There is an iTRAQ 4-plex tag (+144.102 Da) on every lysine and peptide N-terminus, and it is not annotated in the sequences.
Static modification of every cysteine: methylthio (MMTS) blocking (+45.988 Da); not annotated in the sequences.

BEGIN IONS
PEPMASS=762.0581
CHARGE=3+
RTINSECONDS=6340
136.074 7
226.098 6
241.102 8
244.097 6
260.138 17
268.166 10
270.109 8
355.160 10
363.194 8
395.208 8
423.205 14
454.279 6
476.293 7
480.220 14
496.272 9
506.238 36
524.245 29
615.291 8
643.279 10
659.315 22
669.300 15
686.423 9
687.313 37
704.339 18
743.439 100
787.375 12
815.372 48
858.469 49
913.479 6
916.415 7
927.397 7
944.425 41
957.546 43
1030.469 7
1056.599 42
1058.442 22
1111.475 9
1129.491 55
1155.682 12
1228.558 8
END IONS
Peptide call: DYTYQENAVVVDGPLITSR (0.99)
Mods: only the fixed ones
Elemental formula: C98[13C]3H158N25[15N]O34
Matched intensity: 86%
Taxon: Acidithiobacillus ferrooxidans
Stretches of unproven order: P14-I16, T17-R19
Fragment annotation: 136.074 -> immonium Y, 260.138 -> b1, 268.166 -> int GPL, 270.109 -> int DGP, 363.194 -> y3, 395.208 -> a2, 423.205 -> b2, 506.238 -> b3-H2O, 524.245 -> b3, 659.315 -> a4, 669.300 -> b4-H2O, 686.423 -> y6, 687.313 -> b4, 743.439 -> y7, 787.375 -> a5, 815.372 -> b5, 858.469 -> y8, 916.415 -> a6, 927.397 -> b6-NH3, 944.425 -> b6, 957.546 -> y9, 1030.469 -> a7, 1056.599 -> y10, 1058.442 -> b7, 1111.475 -> b8-H2O, 1129.491 -> b8, 1155.682 -> y11, 1228.558 -> b9

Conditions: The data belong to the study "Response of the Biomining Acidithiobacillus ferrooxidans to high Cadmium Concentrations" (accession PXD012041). This one is from Acidithiobacillus ferrooxidans ATCC 53993. Sample conditions: strain: ATCC 53993; material: cells; itraq mix: control (114), adapted to 100 mM CdSO4 (115), 60 min shock in 75 mM CdSO4 (116). enzyme=trypsin. Source instrument: TripleTOF 5600.